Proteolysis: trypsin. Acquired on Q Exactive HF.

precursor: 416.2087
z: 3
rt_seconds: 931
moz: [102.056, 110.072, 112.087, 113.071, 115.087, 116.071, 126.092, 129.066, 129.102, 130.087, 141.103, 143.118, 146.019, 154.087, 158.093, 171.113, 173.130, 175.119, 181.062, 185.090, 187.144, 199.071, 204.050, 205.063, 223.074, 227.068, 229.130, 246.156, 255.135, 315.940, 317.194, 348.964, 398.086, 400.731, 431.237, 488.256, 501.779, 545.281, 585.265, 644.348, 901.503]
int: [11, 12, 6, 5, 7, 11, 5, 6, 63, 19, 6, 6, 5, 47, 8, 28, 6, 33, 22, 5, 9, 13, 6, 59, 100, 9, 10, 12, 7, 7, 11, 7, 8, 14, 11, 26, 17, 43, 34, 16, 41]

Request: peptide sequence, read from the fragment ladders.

Neutral precursor mass: 1245.604 Da, from m/z 416.2087 at charge 3+.

y series | from C-terminus | start H2O + H+ (19.018):
y1 175.119: +156.101 = R
y2 246.156: +71.037 = A
y3 317.194: +71.038 = A
y? 431.237: +114.043 = maybe N, or G + G
y? 488.256: +57.019 = G
y? 545.281: +57.025 = G
y? 644.348: +99.067 = V
y? 901.503: +257.155 = a mass that would fit E + K, or R + T
From the last y ion to the whole peptide (MH+): 345.11 = an unread stretch

Together the steps give [345.11 Da][257.155 Da]VGG[114.043 Da]AAR, with each open stretch written as its mass.

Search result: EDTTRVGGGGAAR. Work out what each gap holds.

Gap 345.11 -> EDT (345.117)
Gap 257.155 -> TR (257.149)
Gap 114.043 -> GG (114.043)
Peptide mass: 1245.606 Da (calculated).

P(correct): 0.99
Matched peaks: a1 102.06; Imm-R-NH3 112.09; y1-NH3 158.09; y1 175.12; b2-H2O 227.07; y2-NH3 229.13; y2 246.16; y3 317.19; y9(2+) 400.73; y5 431.24; y6 488.26; y11(2+) 501.78; y7 545.28; b5-H2O 585.27; y8 644.35; y10 901.50